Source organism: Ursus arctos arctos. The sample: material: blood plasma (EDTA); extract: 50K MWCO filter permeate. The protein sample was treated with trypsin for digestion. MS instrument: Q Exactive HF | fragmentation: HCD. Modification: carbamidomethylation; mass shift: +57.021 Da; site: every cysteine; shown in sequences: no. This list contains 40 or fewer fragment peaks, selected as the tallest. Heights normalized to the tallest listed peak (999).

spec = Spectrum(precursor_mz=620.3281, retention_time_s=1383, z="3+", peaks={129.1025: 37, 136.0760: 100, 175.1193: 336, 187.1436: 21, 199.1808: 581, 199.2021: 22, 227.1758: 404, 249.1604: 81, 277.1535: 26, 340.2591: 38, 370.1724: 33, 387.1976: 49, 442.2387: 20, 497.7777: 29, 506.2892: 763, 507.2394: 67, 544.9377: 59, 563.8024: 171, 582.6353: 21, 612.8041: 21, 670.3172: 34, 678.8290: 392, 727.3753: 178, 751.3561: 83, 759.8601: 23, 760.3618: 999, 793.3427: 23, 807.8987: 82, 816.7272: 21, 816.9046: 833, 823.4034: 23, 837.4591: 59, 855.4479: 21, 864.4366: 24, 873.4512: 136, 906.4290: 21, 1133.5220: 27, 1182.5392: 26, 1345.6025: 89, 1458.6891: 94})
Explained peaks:
- y1, 175.1193
- y3, 387.1976
- y7, 727.3753
- y8++, 442.2387
- y9++, 506.2892
- y10++, 563.8024
- y12++, 678.8290
- y13++, 760.3618
- y14++, 816.9046
- y14+++, 544.9377
- y15++, 873.4512
- y15+++, 582.6353
- b2, 227.1758
- b3, 340.2591
- y3-NH3, 370.1724
- y9-NH3++, 497.7777
- y11-NH3++, 612.8041
- y12-NH3++, 670.3172
- y13-H2O++, 751.3561
- y14-H2O++, 807.8987
- y15-H2O++, 864.4366
- a2, 199.1808
- int(IY-CO), 249.1604
- int(IY), 277.1535
- immonium Y, 136.0760
First choice: LLIYDN(+0.98)DKRPSGVPDR - near certain
Modifications: deamidation on N6 | Chemical formula: C81H131N23O27 | Precursor mass error: +2.1 ppm | Intensity explained: 91% | Bonds covered: 10 of 15 | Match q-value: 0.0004 | Precursor neutral mass: 1857.962 Da | Order not fixed by the main ion series: D5-N6, P10-V13, P14-D15